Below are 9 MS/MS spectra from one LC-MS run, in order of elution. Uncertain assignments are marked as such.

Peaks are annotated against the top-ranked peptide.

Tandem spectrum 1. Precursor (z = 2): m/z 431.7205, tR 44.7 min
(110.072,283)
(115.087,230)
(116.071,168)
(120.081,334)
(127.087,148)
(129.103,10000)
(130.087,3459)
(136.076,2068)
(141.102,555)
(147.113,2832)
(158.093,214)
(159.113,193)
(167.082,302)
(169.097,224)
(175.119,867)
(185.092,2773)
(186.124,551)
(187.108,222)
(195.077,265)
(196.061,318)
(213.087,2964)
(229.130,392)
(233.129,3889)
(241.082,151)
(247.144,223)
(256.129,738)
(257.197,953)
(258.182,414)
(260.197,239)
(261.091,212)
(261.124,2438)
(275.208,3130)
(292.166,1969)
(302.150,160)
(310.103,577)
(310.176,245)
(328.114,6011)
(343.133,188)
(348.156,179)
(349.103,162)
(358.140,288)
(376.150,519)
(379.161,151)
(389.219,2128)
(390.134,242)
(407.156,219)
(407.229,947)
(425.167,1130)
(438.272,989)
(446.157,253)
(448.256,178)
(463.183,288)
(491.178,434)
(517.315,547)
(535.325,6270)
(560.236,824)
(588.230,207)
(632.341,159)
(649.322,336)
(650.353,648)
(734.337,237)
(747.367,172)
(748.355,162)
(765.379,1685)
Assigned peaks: 147.113: y1 +K | 275.208: y2 +K | 438.272: y3 +Y | 535.325: y4 +P | 650.353: y5 +D | 765.379: y6 +D | 213.087: b2 +PD | 328.114: b3 +D | 425.167: b4 +P | 588.230: b5 +Y | 129.103: y1-H2O | 130.087: y1-NH3 | 257.197: y2-H2O | 258.182: y2-NH3 | 517.315: y4-H2O | 632.341: y5-H2O | 747.367: y6-H2O | 748.355: y6-NH3 | 195.077: b2-H2O | 310.103: b3-H2O | 407.156: b4-H2O | 185.092: a2 | 560.236: a5 | 233.129: int(PY-CO) | 261.124: int(PY) | 292.166: int(YK) | 376.150: int(DPY) | 389.219: int(PYK) | 491.178: int(DDPY) | 136.076: immonium Y
Sequence: PDDPYKK
Estimated probability: 0.99
Precursor error: +3.7 ppm; Explained intensity: 85%; Bond coverage: 6 of 6; Organism: Mus musculus; Peptide ends: one end was not made by the enzyme; Order not fixed by the main ion series: none

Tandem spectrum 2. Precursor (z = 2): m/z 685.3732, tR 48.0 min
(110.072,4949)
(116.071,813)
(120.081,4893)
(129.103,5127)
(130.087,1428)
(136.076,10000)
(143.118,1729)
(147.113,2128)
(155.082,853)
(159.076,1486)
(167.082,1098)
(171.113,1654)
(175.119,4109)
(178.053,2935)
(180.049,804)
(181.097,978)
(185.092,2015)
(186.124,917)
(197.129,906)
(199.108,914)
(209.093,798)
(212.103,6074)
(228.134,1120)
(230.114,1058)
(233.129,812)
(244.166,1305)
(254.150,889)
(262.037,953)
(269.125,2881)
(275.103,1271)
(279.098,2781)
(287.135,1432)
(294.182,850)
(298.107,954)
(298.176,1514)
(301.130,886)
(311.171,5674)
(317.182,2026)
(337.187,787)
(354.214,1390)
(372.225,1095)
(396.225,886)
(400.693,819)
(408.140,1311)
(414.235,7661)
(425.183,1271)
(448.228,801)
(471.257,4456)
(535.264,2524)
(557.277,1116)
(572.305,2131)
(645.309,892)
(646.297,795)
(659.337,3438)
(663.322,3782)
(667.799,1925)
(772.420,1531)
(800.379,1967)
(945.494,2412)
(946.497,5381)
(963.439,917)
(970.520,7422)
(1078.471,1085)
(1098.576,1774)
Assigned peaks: 147.113: y1 +K | 317.182: y3 +P[+15.9949]G | 414.235: y4 +P | 471.257: y5 +G | 572.305: y6 +T | 659.337: y7 +S | 772.420: y8 +I | 970.520: y10 +PT | 1098.576: y12 +GA | 159.076: b2 +TG | 129.103: y1-H2O | 130.087: y1-NH3 | 186.124: y2-H2O | 396.225: y4-H2O | 254.150: b3-H2O | 311.171: b4-H2O | 244.166: a3 | 228.134: int(GIG)
Sequence: TGIGAPTISTGPP[+15.9949]GK
Estimated probability: 0.75

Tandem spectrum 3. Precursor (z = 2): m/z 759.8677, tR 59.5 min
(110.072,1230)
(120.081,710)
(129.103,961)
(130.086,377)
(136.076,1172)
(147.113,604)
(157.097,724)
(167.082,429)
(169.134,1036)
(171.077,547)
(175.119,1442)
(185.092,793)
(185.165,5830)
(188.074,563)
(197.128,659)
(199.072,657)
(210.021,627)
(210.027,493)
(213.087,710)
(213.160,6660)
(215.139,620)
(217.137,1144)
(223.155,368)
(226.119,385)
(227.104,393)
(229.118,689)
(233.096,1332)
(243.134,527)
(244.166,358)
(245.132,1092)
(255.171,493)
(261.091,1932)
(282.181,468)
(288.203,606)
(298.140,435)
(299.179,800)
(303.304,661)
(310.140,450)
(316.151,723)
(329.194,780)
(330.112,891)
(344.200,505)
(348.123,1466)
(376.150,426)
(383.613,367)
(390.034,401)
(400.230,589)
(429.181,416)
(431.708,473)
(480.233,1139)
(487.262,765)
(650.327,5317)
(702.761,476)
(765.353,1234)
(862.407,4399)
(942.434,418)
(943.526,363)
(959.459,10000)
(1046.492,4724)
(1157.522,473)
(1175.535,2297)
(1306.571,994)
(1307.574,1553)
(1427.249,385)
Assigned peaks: 175.119: y1 +R | 329.194: y3 +GP | 400.230: y4 +A | 487.262: y5 +S | 650.327: y6 +Y | 765.353: y7 +D | 862.407: y8 +P | 431.708: y8++ | 959.459: y9 +P | 480.233: y9++ | 1046.492: y10 +S | 1175.535: y11 +E | 1306.571: y12 +M | 213.160: b2 +VL | 344.200: b3 +M | 942.434: y9-NH3 | 1157.522: y11-H2O | 185.165: a2 | 157.097: int(SP-CO) | 167.082: int(SP-H2O) | 185.092: int(SP) | 213.087: int(PD) | 217.137: int(LM-CO) | 226.119: int(AGP) | 233.096: int(ME-CO) | 245.132: int(LM) | 261.091: int(ME) | 310.140: int(PPD) | 330.112: int(MES-H2O) | 348.123: int(MES) | 376.150: int(PDY) | 136.076: immonium Y | 1307.574: y12 isotope
Sequence: VLMESPPDYSAGPR
Estimated probability: 0.99
Precursor error: +1.6 ppm; Explained intensity: 78%; Bond coverage: 11 of 13; Organism: Mus musculus; Peptide ends: one end was not made by the enzyme; Order not fixed by the main ion series: V1-L2, G12-P13

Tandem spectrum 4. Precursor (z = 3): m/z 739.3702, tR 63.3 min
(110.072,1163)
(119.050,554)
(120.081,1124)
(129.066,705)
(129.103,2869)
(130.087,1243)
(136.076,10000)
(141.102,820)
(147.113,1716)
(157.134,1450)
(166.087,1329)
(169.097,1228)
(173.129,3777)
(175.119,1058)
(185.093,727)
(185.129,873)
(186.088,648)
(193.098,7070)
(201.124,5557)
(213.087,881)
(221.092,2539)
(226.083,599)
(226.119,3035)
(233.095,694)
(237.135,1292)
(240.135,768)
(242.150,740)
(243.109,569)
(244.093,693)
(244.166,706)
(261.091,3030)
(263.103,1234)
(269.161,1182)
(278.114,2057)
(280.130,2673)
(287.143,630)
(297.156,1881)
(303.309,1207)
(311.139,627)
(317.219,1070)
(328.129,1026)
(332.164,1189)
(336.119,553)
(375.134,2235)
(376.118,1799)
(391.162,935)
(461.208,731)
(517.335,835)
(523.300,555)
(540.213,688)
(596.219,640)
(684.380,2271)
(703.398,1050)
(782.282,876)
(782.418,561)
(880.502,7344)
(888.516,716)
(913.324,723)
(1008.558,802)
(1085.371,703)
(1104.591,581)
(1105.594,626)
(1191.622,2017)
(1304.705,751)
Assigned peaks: 147.113: y1 +K | 317.219: y3 +GI | 517.335: y5 +SL | 703.398: y7 +GE | 888.516: y8 +K[+57.0215] | 1104.591: y10 +TD | 1191.622: y11 +S | 1304.705: y12 +L | 221.092: b2 +GY | 278.114: b3 +G | 129.103: y1-H2O | 130.087: y1-NH3 | 193.098: a2 | 186.088: int(GAG) | 243.109: int(GQG) | 136.076: immonium Y | 1105.594: y10 isotope
Sequence: GYGYGQGAGTLSTDK[+57.0215]GESLGIK
Estimated probability: 0.35

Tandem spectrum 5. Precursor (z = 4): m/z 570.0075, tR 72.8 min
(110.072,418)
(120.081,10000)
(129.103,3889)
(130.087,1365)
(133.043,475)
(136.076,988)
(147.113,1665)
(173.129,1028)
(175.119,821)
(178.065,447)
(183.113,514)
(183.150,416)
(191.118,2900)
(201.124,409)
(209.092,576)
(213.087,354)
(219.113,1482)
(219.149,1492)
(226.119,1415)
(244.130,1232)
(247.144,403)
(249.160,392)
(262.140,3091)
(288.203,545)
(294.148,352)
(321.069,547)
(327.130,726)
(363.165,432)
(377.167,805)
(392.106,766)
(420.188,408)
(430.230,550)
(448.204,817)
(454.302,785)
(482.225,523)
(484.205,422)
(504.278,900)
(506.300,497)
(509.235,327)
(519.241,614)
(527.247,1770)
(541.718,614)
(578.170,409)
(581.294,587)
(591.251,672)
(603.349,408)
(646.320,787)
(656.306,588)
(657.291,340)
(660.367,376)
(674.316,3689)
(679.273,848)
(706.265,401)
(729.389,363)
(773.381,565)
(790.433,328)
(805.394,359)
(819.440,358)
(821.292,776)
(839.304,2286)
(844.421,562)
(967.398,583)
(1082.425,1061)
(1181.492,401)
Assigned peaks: 147.113: y1 +K | 262.140: y2 +D | 679.273: y5 +QEC[+57.0215] | 839.304: y6 +C[+57.0215] | 967.398: y7 +K | 484.205: y7++ | 129.103: y1-H2O | 130.087: y1-NH3 | 244.130: y2-H2O | 821.292: y6-H2O | 578.170: int(C[+57.0215]QEC[+57.0215]) | 110.072: immonium H | 133.043: immonium C(cam) | 136.076: immonium Y
Sequence: EHQNMHAGKLYKC[+57.0215]QEC[+57.0215]DK picked at isotope +1
Estimated probability: 0.90
Explained intensity: 28%; Bond coverage: 5 of 17; Order not fixed by the main ion series: E1-Y11, Q14-C16

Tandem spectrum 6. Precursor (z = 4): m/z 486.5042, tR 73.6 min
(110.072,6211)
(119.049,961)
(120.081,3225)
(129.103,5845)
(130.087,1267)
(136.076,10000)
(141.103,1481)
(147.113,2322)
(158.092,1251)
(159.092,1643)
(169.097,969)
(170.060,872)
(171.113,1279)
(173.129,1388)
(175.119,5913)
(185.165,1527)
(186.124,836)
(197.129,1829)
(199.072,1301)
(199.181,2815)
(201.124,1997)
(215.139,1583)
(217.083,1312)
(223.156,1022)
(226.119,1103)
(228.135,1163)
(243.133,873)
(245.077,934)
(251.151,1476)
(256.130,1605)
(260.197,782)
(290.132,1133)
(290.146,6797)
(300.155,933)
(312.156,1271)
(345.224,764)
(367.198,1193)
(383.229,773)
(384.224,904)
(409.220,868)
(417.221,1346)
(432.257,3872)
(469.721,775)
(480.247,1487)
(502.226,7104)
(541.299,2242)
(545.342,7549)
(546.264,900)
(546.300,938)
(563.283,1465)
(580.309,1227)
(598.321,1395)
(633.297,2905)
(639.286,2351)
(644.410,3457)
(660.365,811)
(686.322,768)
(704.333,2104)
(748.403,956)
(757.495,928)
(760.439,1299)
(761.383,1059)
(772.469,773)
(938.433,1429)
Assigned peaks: 175.119: y1 +R | 290.146: y2 +D | 502.226: y4 +PD | 639.286: y5 +H | 938.433: y8 +GEL | 469.721: y8++ | 300.155: b2 +[+57.0215]-EL | 158.092: y1-NH3 | 598.321: b5-H2O | 761.383: b6-H2O | 480.247: int(SKTY) | 110.072: immonium H | 136.076: immonium Y
Sequence: [+57.0215]-ELSKTYIIGELHPDDR
Estimated probability: 0.20
Lower-ranked matches: ELSK[+57.0215]TYIIGELHPDDR, probability 0.15

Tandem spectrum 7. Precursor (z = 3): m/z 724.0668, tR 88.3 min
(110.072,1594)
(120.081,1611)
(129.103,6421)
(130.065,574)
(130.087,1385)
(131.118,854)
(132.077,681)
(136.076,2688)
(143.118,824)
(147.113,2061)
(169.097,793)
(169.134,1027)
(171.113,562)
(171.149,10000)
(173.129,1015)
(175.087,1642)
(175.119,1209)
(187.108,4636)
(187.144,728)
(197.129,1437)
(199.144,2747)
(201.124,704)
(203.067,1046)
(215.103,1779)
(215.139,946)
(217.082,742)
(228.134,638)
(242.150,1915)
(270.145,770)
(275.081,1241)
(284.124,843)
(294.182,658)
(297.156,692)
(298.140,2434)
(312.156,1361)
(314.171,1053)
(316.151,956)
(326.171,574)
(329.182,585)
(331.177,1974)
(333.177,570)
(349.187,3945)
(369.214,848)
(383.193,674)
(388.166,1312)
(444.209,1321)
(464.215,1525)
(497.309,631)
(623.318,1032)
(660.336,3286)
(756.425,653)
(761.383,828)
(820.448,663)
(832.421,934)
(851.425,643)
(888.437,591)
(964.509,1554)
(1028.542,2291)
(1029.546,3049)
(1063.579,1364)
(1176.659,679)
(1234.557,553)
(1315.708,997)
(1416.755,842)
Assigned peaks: 147.113: y1 +K | 349.187: y2 +W[+15.9949] | 464.215: y3 +D | 660.336: y5 +PV | 761.383: y6 +T | 832.421: y7 +A | 1028.542: y9 +PV | 199.144: b2 +VV | 314.171: b3 +D | 129.103: y1-H2O | 130.087: y1-NH3 | 331.177: y2-H2O | 383.193: b4-H2O | 171.149: a2 | 270.145: int(ATP) | 298.140: int(DSL-H2O) | 312.156: int(PVD) | 316.151: int(DSL) | 329.182: int(SLQ) | 369.214: int(PVAT) | 444.209: int(DSLQ)
Sequence: VVDSLQLTGTKPVATPVDW[+15.9949]K
Estimated probability: 0.40

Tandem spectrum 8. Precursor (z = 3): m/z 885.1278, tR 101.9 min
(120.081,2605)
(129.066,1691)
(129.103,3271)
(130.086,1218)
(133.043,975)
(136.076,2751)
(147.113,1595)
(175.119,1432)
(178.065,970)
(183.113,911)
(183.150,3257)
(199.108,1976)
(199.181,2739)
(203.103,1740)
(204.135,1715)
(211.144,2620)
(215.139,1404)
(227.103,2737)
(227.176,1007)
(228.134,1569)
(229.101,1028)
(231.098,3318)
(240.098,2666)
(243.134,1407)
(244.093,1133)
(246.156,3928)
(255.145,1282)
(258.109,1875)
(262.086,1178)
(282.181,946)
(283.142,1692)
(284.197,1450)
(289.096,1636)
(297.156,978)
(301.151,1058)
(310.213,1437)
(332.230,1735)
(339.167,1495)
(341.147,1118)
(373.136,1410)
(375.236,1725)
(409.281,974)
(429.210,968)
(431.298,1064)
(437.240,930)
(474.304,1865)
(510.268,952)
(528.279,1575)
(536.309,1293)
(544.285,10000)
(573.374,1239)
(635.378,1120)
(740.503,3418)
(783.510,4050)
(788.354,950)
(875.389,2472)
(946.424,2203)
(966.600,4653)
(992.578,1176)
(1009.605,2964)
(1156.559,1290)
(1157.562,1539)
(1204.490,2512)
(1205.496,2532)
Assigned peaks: 147.113: y1 +K | 204.135: y2 +G | 375.236: y3 +K[+43.0058] | 474.304: y4 +V | 573.374: y5 +V | 783.510: y7 +PL | 1009.605: y9 +PE | 301.151: b4 | 429.210: b5 +Q | 528.279: b6 +V | 129.103: y1-H2O | 130.086: y1-NH3 | 992.578: y9-NH3 | 283.142: b4-H2O | 510.268: b6-H2O | 133.043: immonium C(cam)
Sequence: GGSVQVLEDQELTC[+57.0215]QPEPLVVK[+43.0058]GK
Estimated probability: 0.40

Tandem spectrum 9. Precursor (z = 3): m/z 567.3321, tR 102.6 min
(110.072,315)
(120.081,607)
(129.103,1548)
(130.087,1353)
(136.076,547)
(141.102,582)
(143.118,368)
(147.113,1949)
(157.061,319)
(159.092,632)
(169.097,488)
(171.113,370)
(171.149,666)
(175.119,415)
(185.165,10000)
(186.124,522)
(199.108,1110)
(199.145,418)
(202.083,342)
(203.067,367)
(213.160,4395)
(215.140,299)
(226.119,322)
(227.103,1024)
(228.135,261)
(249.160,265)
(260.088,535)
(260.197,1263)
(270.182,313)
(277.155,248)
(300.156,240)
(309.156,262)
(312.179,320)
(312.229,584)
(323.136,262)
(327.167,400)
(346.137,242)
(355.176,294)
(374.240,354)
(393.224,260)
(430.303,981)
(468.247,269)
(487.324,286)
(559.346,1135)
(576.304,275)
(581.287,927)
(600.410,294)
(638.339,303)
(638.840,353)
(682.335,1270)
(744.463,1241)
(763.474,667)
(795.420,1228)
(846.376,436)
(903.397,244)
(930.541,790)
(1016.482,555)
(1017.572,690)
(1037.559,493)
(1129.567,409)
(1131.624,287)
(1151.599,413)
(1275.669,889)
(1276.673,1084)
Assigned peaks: 147.113: y1 +K | 260.197: y2 +L | 430.303: y4 +GL | 559.346: y5 +E | 744.463: y6 +K[+57.0215] | 930.541: y7 +W | 1017.572: y8 +S | 1131.624: y9 +N | 1275.669: y11 +GS | 638.339: y11++ | 213.160: b2 +IV | 312.229: b3 +V | 129.103: y1-H2O | 130.087: y1-NH3 | 185.165: a2 | 143.118: int(LG-CO) | 171.113: int(LG) | 171.149: int(VV-CO) | 199.145: int(VV) | 202.083: int(SN) | 270.182: int(VLG) | 300.156: int(EGL) | 346.137: int(GSNS) | 159.092: immonium W | 638.840: y11++ isotope | 1276.673: y11 isotope
Sequence: IVVLGSNSWK[+57.0215]EGLLK
Estimated probability: 0.75

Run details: Taxonomy: Mus musculus. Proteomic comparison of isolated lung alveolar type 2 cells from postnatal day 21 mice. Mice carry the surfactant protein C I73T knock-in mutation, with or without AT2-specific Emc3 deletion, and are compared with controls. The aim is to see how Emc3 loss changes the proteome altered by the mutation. Proteins were subjected to digestion with trypsin. Measured on Q Exactive HF (HCD).